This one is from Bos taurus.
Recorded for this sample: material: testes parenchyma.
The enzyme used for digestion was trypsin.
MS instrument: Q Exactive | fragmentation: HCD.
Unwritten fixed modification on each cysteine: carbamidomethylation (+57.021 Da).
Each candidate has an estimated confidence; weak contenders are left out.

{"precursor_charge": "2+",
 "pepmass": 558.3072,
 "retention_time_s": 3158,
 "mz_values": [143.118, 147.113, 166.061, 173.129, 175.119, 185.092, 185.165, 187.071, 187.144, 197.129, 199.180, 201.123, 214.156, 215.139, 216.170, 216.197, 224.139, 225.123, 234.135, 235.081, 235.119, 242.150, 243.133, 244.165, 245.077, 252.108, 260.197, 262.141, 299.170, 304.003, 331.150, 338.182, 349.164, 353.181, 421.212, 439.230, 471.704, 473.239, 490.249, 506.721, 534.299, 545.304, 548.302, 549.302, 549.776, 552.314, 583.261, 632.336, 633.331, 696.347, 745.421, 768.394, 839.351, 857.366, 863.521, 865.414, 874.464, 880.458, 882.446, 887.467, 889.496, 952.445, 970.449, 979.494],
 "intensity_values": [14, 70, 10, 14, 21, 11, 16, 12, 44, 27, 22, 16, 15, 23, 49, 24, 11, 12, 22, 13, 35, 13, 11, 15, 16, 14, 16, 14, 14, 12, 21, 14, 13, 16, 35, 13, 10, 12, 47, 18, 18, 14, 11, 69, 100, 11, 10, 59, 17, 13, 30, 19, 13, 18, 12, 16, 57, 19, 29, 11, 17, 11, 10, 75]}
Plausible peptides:
#1 QLELSEQLR (confidence 99%)
Mass error: +1.4 ppm
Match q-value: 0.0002
From protein: GRIP and coiled-coil domain containing 2 (GCC2, E1BB16)
Residues: 162-170
Species: Bos taurus
Observed mass: 1114.600 Da
Residues whose order the peaks leave open: Q1-L2, E6-L8
Marked peaks:
  549.302 p-H2O²⁺
  632.336 y5
  874.464 y7
  745.421 y6
  175.119 y1
  353.181 b3-H2O
  214.156 a2
  545.304 y4
  242.150 b2
  225.123 b2-NH3
  224.139 b2-H2O